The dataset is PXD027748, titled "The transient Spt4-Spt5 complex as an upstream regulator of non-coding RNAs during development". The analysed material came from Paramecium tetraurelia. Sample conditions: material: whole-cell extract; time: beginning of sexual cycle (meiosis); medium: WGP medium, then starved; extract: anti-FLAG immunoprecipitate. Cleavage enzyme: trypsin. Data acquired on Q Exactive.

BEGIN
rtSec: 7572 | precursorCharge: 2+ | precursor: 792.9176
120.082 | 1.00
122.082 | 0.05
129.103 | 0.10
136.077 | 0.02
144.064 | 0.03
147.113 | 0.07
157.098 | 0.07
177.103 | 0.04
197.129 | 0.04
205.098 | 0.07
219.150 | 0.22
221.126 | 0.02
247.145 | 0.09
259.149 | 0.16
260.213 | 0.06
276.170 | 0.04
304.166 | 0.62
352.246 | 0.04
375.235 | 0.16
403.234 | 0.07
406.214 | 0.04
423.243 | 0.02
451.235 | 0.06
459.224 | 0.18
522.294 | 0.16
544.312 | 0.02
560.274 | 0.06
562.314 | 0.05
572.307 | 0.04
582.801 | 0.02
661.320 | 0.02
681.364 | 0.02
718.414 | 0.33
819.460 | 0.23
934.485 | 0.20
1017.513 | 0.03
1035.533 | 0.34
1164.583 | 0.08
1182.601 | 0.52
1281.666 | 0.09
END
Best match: VGFVFTDTPVFDLK
Reliability: 0.99
Mass error: -1.8 ppm | Intensity explained: 86% | Bonds covered: 9 of 13 | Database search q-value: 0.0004 | Order taken from the database: V1-G2, P9-V10, F11-L13
Annotation: 120.08: imm F, 129.10: a2, 147.11: y1, 157.10: b2, 177.10: int. GF-CO, 197.13: int. PV, 205.10: int. GF, 219.15: int. FV-CO, 247.15: int. FV, 276.17: a3, 304.17: b3, 403.23: b4, 451.24: int. GFVF, 459.22: int. PVFD, 522.29: y4, 572.31: int. PVFDL, 582.80: y10-H2O 2+, 718.41: y6, 819.46: y7, 934.49: y8, 1017.51: y9-H2O, 1035.53: y9, 1164.58: y10-H2O, 1182.60: y10, 1281.67: y11